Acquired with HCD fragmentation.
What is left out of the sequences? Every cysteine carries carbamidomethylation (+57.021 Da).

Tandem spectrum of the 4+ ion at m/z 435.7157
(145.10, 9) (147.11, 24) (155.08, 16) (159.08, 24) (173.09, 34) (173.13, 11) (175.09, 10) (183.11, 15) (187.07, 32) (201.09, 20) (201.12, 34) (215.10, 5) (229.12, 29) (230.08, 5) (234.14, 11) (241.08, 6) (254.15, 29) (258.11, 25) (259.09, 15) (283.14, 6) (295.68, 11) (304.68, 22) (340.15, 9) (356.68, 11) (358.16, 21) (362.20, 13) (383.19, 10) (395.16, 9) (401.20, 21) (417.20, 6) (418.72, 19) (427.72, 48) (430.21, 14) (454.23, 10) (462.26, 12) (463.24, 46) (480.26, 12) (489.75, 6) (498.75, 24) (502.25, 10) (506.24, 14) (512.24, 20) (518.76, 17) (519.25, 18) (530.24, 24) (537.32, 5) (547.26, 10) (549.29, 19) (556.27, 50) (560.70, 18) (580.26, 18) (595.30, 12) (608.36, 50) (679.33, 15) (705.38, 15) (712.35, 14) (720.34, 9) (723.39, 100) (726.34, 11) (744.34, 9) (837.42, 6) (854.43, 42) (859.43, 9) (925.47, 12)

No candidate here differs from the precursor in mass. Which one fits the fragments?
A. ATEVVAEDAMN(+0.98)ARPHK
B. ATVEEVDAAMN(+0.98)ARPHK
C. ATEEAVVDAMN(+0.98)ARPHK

Final answer: B, ATVEEVDAAMN(+0.98)ARPHK. Matched ions (b and y): 12 for A, 16 for B and 11 for C.

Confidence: very high
Marked peaks: 145.10 a2, 147.11 y1, 155.08 b2-18, 159.08 internal DA-28, 173.09 b2, 173.13 internal TV-28, 183.11 internal TV-18, 187.07 internal DA, 201.12 internal TV, 215.10 internal VD, 229.12 internal VE, 241.08 internal EE-18, 254.15 b3-18, 258.11 internal DAA, 259.09 internal EE, 304.68 y5^2, 340.15 internal VEE-18, 358.16 internal VEE, 362.20 y6^2, 383.19 b4-18, 401.20 b4, 427.72 y7^2, 462.26 internal ARPH, 463.24 y8^2, 498.75 y9^2, 502.25 a5, 512.24 b5-18, 530.24 b5, 537.32 y4, 547.26 y10-18^2, 556.27 y10^2, 608.36 y5, 723.39 y6, 726.34 b7-18, 744.34 b7, 854.43 y7, 925.47 y8